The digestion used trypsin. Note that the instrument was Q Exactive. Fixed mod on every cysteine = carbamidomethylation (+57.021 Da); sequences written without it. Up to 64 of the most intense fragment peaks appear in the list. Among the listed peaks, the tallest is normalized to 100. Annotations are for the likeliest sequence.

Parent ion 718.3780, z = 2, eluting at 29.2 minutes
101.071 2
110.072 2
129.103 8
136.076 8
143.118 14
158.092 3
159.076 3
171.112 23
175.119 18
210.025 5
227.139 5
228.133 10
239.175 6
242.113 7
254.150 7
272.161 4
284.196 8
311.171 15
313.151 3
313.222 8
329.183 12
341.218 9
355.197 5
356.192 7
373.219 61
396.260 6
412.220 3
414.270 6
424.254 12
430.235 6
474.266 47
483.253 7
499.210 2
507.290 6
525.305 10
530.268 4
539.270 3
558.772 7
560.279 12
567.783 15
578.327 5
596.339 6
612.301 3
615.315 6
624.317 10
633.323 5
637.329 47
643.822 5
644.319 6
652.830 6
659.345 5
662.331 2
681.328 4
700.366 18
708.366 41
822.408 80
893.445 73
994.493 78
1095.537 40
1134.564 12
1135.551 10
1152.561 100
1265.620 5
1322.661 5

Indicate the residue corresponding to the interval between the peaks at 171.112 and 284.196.
A difference of 113.084 is observed; it matches leucine or isoleucine (L/I), residue mass 113.084.

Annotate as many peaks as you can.
175.119 [y1], 373.219 [y3], 474.266 [y4], 637.329 [y5], 708.366 [y6], 822.408 [y7], 893.445 [y8], 994.493 [y9], 1095.537 [y10], 1152.561 [y11], 633.323 [y12++], 1322.661 [y13], 171.112 [b2], 284.196 [b3], 341.218 [b4], 158.092 [y1-NH3], 356.192 [y3-NH3], 539.270 [y10-H2O++], 567.783 [y11-H2O++], 624.317 [y12-H2O++], 652.830 [y13-H2O++], 424.254 [b5-H2O], 525.305 [b6-H2O], 596.339 [b7-H2O], 143.118 [a2], 313.222 [a4], 159.076 [internal GT], 228.133 [internal GIG], 254.150 [internal IGT-H2O], 272.161 [internal IGT], 329.183 [internal GIGT], 136.076 [immonium Y]

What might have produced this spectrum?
{"LGIGTTANAYTPTR": "99%"}

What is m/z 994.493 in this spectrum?
m/z 994.493, ion y9, the last 9 residues (TANAYTPTR), charge 1+.